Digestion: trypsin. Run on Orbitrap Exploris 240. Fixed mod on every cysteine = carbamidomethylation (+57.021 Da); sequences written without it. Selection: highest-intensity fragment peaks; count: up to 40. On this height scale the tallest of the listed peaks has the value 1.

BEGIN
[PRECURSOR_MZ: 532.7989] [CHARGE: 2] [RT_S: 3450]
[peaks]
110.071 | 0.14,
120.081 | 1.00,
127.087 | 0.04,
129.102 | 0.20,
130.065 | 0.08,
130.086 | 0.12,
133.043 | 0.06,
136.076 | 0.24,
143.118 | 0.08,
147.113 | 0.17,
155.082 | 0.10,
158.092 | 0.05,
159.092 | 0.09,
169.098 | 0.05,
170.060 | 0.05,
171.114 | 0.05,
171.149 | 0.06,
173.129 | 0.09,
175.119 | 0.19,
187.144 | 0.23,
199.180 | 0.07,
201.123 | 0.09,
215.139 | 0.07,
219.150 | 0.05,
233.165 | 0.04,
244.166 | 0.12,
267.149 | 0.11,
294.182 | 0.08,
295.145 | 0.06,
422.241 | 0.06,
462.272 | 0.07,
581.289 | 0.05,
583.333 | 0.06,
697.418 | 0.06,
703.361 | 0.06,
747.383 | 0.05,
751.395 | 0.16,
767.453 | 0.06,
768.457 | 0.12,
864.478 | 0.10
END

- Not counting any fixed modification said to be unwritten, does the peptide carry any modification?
  None to report.

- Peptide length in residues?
  Its length is 9 residues.

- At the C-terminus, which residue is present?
  Arginine, written R.

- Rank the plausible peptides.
  * VTLGLVCFR (99%)

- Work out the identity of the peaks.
  120.081: immonium F
133.043: immonium C(cam)
158.092: y1-NH3
173.129: a2
175.119: y1
201.123: b2
581.289: y4
751.395: y6
864.478: y7